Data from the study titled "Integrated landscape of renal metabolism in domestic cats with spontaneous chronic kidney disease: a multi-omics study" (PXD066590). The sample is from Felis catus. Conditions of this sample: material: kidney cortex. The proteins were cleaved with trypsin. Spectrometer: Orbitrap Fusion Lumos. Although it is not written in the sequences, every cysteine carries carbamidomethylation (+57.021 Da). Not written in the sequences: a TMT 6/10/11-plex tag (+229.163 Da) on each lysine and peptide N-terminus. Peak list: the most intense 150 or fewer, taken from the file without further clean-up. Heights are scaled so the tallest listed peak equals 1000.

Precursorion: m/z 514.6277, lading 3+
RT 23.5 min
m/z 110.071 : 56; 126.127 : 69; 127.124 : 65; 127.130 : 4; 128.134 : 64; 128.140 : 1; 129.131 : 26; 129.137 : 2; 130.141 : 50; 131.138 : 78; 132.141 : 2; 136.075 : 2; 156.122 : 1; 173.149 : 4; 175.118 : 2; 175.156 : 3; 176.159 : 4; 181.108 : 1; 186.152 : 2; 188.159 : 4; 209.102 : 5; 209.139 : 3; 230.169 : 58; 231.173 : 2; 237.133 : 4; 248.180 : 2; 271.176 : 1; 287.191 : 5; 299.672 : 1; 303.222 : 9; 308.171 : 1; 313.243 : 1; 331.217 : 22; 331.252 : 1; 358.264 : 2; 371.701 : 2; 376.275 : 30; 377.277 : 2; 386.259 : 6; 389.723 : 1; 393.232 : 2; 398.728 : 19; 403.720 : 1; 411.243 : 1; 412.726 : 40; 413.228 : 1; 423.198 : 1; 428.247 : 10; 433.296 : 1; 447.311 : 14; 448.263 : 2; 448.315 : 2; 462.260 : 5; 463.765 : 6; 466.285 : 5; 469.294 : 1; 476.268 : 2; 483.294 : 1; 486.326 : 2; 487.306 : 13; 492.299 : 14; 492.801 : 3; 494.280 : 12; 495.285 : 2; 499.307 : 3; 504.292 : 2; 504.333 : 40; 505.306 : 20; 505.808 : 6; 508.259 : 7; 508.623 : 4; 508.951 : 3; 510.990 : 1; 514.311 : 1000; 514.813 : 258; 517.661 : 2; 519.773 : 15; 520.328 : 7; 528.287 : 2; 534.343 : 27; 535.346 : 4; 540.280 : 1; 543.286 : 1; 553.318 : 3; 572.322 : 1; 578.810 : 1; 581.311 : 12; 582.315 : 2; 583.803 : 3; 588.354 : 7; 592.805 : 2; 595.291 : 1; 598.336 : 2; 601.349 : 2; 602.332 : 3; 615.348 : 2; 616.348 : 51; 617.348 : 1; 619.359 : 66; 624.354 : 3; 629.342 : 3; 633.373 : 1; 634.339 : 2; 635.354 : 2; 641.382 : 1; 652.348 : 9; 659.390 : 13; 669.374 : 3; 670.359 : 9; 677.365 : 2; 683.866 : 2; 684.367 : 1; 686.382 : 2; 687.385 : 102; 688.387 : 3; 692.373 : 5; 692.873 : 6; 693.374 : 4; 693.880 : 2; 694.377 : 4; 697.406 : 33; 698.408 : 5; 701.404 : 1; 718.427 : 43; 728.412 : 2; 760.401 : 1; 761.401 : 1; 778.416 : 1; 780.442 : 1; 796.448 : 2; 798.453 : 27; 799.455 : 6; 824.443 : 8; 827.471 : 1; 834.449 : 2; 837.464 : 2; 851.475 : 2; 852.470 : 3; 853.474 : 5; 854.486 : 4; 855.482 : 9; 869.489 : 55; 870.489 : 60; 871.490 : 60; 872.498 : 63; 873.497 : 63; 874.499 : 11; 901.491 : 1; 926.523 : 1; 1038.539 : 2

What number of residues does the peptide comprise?
10 residues long.

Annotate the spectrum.
687.385 b5, 131.138 reporter ion, 126.127 reporter ion, 619.359 y3, 127.124 reporter ion, 128.134 reporter ion, 230.169 tag ion, 110.071 immonium H, 616.348 b4, 130.141 reporter ion, 718.427 y4, 504.333 y2, 412.726 b6^2, 376.275 y1, 129.131 reporter ion, 519.773 b8^2, 487.306 b3, 659.390 a5, 428.247 y5^2, 855.482 y5, 824.443 b6, 588.354 a4, 463.765 y6^2, 386.259 b2, 209.102 int. AH, 287.191 b1, 462.260 b7^2, 508.623 prec-18^3, 127.130 reporter ion, 237.133 int. HV, 669.374 b5-18, 209.139 int. HV-28, 688.387 b5 iso1, 508.951 prec-17^3, 602.332 y3-17, 583.803 b9^2, 1038.539 b8, 231.173 tag ion iso1, 528.287 y7^2, 129.137 reporter ion, 358.264 a2, 601.349 y3-18, 796.448 a6, 486.326 y2-18, 377.277 y1 iso1, 132.141 reporter ion iso1, 598.336 b4-18, 181.108 int. AH-28, 469.294 b3-18, 413.228 b6^2 iso1, 926.523 y6, 617.348 b4 iso1, 578.810 y8^2, 308.171 int. AHV, 423.198 int. AHVD, 701.404 y4-17, 403.720 b6-18^2, 128.140 reporter ion

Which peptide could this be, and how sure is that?
GVTEAHVDQK (confident)

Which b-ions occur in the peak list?
b1, b2, b3, b4, b5, b6, b7, b8 and b9.

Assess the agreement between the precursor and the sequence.
-0.1 ppm, based on a calculated m/z of 514.6278.

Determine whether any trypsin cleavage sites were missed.
None present.

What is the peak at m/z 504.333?
At m/z 504.333 the ion is y2, which denotes the last 2 residues (QK), charge 1+.